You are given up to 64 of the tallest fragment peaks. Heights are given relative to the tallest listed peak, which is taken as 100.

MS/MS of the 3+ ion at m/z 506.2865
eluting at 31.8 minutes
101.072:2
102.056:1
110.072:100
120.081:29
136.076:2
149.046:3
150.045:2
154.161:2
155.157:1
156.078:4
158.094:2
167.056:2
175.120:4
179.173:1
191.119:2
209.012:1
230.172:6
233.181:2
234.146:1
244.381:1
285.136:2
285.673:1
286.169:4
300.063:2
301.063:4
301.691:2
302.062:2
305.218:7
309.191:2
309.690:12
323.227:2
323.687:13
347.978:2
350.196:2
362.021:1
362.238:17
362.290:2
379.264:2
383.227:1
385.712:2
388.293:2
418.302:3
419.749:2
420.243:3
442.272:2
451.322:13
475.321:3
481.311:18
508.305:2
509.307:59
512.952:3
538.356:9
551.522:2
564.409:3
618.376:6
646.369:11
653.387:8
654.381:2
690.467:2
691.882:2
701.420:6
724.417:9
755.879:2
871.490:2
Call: [TMTpro]-GFHFADSK[TMTpro], 0.99
Modified residues: a TMTpro tag on the N-terminus and a TMTpro tag on K8; Mass error: +3.0 ppm; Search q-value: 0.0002; Species: Mus musculus; Stretches of unproven order: none
Peak labels: 110.072: H immonium; 509.307: b2; 120.081: F immonium; 481.311: a2; 362.238: b1; 323.687: b3²⁺; 451.322: y1; 646.369: b3; 538.356: y2; 724.417: y4; 653.387: y3; 305.218: tag ion; 618.376: a3; 871.490: y5; 285.136: int. FH

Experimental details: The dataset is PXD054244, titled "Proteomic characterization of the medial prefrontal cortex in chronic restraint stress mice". The sample was taken from Mus musculus. The sample: material: medial prefrontal cortex. Proteins were proteolysed with trypsin. The measurements were made on Orbitrap Fusion Lumos.